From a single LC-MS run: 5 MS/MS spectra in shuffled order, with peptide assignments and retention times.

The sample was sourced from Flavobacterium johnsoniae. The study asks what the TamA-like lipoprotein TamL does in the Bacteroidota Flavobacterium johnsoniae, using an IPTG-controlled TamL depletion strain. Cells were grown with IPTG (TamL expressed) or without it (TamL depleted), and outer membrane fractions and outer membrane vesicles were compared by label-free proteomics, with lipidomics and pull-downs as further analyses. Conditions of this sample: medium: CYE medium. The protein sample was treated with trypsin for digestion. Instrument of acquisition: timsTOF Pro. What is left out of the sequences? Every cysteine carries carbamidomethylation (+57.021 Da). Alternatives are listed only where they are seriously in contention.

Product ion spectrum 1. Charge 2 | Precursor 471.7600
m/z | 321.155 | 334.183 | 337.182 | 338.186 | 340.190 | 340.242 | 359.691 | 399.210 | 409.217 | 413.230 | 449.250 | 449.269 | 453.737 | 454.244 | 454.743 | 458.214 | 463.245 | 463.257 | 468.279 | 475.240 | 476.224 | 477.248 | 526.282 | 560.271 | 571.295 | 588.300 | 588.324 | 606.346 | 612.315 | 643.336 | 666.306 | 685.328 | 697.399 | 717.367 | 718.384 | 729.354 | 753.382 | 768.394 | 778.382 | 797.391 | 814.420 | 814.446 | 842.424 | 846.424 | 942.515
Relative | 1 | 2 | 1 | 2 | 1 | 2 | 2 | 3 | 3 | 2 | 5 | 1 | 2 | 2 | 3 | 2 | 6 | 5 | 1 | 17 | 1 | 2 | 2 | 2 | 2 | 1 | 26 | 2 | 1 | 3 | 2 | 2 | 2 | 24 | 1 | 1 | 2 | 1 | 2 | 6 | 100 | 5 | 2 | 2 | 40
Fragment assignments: 475.240 [y3 +HYR], 588.324 [y4 +I], 717.367 [y5 +E], 814.420 [y6 +P], 468.279 [b4], 321.155 [y2-NH3], 458.214 [y3-NH3], 571.295 [y4-NH3], 797.391 [y6-NH3], 337.182 [b3-H2O], 463.245 [precursor-NH3²⁺], 942.515 [precursor], 477.248 [int PEIH]
Peptide candidates:
1. KPEIHYR	99%
RT (min): 8.7

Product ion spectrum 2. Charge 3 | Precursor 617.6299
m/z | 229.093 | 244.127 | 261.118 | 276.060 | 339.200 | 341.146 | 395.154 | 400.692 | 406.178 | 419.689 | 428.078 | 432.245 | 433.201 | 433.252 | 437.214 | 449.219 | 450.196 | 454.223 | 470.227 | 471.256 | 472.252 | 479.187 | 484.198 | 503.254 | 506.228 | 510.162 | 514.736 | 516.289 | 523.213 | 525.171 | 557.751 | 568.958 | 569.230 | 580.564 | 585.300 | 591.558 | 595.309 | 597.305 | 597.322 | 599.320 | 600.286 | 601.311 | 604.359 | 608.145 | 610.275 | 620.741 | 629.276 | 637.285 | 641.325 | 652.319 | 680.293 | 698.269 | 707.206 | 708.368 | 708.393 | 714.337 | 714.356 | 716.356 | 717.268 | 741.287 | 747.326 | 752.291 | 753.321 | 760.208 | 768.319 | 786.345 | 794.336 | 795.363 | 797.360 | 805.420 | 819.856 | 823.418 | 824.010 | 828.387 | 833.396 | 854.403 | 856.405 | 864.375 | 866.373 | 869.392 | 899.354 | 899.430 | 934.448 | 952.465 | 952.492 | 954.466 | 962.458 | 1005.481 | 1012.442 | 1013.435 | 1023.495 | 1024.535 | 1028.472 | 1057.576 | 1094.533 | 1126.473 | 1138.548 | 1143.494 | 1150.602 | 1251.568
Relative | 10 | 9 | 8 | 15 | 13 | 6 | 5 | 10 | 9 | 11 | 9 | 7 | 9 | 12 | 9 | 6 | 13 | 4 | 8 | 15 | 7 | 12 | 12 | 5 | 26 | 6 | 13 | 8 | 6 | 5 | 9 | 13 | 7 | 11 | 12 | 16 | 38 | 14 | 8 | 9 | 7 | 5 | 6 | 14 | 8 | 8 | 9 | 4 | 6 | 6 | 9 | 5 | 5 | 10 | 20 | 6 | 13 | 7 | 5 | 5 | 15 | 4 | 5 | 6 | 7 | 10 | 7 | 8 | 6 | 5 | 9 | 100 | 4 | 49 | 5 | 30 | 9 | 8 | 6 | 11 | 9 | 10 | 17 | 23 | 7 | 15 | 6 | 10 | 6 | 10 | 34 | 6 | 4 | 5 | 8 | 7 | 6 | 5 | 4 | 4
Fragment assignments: 432.245 [y4], 595.309 [y5 +Y], 708.393 [y6 +I], 823.418 [y7 +D], 952.465 [y8 +E], 1023.495 [y9 +A], 1251.568 [y11 +NN], 244.127 [b2 +DK], 471.256 [b4 +LN], 714.337 [b6 +EN], 828.387 [b7 +N], 899.430 [b8 +A], 1028.472 [b9 +E], 514.736 [b9²⁺], 1143.494 [b10 +D], 805.420 [y7-H2O], 934.448 [y8-H2O], 1005.481 [y9-H2O], 503.254 [y9-H2O²⁺], 795.363 [y14-H2O²⁺], 339.200 [b3-H2O], 454.223 [b4-NH3], 406.178 [b7-NH3²⁺], 506.228 [b9-NH3²⁺], 1126.473 [b10-NH3], 229.093 [int NN]
Peptide candidates:
1. DKLNENNAEDIYDGLK	99%
RT (min): 49.8

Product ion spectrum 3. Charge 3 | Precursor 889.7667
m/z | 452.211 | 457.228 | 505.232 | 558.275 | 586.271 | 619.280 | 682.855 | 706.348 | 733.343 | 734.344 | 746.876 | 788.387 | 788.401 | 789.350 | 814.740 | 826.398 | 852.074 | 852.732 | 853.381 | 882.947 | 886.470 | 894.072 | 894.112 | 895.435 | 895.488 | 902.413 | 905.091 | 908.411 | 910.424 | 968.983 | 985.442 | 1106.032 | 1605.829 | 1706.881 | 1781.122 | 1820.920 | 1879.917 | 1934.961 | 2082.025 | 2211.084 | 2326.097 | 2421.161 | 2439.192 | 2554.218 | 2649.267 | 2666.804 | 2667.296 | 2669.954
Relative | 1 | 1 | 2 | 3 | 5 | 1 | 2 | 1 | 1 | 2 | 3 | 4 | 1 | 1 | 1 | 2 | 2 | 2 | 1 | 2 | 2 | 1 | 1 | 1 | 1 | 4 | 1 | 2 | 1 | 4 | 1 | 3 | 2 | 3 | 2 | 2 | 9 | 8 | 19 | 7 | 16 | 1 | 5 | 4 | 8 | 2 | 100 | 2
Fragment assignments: 505.232 [y4], 788.387 [y7 +PSV], 452.211 [y8²⁺ +D], 746.876 [y13²⁺], 1605.829 [y14 +I], 1706.881 [y15 +T], 1820.920 [y16 +N], 1934.961 [y17 +N], 2082.025 [y18 +F], 2211.084 [y19 +E], 1106.032 [y19²⁺], 2326.097 [y20 +D], 2439.192 [y21 +I], 2554.218 [y22 +D], 852.074 [y22³⁺], 457.228 [b4], 586.271 [b5 +E], 733.343 [b6 +F], 826.398 [b14²⁺], 882.947 [b15²⁺ +L], 1879.917 [b16 +D], 2421.161 [y21-H2O], 558.275 [a5], 2667.296 [precursor]
Peptide candidates:
1. IDIDEFNNTIEHPILDPSVTDNR	99%
RT (min): 74.2

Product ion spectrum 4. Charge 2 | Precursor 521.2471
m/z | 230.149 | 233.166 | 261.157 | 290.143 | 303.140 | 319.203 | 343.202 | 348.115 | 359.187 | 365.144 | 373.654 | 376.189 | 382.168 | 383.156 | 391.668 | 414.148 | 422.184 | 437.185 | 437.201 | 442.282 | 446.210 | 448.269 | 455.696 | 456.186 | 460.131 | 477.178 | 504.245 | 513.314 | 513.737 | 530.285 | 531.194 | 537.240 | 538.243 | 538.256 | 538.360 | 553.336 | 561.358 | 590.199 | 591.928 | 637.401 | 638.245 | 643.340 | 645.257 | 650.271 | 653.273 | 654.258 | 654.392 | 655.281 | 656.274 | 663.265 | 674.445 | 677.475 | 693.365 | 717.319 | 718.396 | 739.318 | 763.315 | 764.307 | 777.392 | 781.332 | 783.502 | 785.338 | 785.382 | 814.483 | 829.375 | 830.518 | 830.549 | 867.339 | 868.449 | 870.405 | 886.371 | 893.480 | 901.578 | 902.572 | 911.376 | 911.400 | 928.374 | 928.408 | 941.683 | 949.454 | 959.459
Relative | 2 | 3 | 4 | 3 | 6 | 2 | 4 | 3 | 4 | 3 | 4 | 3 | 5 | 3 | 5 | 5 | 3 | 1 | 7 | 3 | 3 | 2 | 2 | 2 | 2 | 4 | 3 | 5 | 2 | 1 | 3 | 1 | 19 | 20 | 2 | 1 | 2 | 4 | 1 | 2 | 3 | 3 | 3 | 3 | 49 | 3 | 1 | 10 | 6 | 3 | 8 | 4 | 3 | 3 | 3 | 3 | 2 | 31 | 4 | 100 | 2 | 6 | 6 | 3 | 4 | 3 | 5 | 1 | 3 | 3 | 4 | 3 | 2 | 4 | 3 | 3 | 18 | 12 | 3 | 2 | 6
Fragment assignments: 437.201 [y3 +MMR], 538.243 [y4 +T], 653.273 [y5 +D], 781.332 [y6 +Q], 928.408 [y7 +F], 261.157 [b2 +LF], 504.245 [b4 +QD], 763.315 [y6-H2O], 764.307 [y6-NH3], 382.168 [y6-H2O²⁺], 911.376 [y7-NH3], 455.696 [y7-H2O²⁺], 456.186 [y7-NH3²⁺], 233.166 [a2]
Peptide candidates:
1. LFQDTMMR	99%
RT (min): 45.6

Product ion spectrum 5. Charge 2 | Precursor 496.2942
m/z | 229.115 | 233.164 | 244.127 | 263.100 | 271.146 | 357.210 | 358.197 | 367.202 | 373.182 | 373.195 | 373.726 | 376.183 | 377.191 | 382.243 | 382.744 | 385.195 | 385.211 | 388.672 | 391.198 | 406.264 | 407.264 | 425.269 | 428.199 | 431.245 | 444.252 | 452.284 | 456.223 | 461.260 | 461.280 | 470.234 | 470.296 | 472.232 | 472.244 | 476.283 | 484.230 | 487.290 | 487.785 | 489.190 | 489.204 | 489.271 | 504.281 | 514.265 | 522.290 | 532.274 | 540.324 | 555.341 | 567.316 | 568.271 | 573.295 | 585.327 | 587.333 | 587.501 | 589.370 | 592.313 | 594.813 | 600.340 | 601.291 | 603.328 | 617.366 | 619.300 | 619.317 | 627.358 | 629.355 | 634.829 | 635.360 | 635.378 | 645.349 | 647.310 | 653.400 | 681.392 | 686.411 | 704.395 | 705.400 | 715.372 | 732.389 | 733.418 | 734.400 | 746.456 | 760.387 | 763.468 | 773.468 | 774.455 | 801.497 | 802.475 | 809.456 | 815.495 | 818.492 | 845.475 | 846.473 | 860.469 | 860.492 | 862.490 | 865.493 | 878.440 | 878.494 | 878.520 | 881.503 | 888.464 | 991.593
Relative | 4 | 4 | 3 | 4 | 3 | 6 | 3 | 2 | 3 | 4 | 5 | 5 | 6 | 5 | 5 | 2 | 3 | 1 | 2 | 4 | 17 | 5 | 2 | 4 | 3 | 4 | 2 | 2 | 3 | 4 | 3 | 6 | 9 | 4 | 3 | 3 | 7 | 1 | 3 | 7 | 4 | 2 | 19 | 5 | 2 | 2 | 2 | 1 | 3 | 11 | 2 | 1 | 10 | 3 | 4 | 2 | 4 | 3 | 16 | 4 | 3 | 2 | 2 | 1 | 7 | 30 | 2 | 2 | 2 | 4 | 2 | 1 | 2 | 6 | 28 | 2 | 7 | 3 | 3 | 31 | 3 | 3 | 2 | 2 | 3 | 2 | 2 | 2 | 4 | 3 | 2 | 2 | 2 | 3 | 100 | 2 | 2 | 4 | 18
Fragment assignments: 407.264 [y3 +FIK], 635.378 [y5 +DI], 763.468 [y6 +K], 382.243 [y6²⁺], 878.494 [y7 +D], 229.115 [b2 +ID], 357.210 [b3 +K], 472.244 [b4 +D], 585.327 [b5 +I], 732.389 [b6 +F], 845.475 [b7 +I], 617.366 [y5-H2O], 746.456 [y6-NH3], 373.726 [y6-NH3²⁺], 860.492 [y7-H2O], 431.245 [y7-NH3²⁺], 567.316 [b5-H2O], 715.372 [b6-NH3], 704.395 [a6], 487.290 [precursor-H2O²⁺], 487.785 [precursor-NH3²⁺], 244.127 [int DK], 376.183 [int DIF], 489.271 [int DIFI], 504.281 [int KDIF]
Peptide candidates:
1. IDKDIFIK	99%
RT (min): 72.4